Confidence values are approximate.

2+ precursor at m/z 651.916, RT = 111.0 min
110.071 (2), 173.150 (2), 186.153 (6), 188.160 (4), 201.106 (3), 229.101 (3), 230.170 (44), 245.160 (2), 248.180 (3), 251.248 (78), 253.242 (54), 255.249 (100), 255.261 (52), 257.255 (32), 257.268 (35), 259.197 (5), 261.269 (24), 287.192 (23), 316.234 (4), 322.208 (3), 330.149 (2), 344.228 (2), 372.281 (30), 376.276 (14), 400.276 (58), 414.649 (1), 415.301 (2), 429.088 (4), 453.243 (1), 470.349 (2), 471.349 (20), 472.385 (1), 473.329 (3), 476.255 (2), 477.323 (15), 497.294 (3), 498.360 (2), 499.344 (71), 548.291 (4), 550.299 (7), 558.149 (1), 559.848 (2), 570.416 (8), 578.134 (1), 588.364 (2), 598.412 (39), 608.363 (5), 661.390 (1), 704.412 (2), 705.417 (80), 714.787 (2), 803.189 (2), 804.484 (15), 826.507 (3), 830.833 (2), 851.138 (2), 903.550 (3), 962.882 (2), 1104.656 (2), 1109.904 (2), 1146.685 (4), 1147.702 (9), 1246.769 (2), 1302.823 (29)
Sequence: (tmt)-GLVVPMTK(tmt) (secure, 99%)
Chemical formula: C54[13C]8H109N11[15N]2O14S
Monoisotopic mass: 1301.8147 Da
Matched intensity: 50%
Bonds covered: 7 of 7
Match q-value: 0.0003
Marked peaks: 705.417 y4, 499.344 b3, 400.276 b2, 230.170 intact tag, 598.412 b4, 372.281 a2, 1302.823 p, 287.192 b1, 471.349 a3, 477.323 y2, 804.484 y5, 376.276 y1, 570.416 a4, 259.197 a1, 608.363 y3, 903.550 y6, 229.101 internal PM, 201.106 internal PM-CO, 826.507 b6, 330.149 internal PMT

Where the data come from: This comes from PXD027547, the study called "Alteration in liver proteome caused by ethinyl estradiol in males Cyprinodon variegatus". Sample organism: Cyprinodon variegatus. Enzymatic digestion was performed using trypsin. The instrument used was LTQ Orbitrap Elite.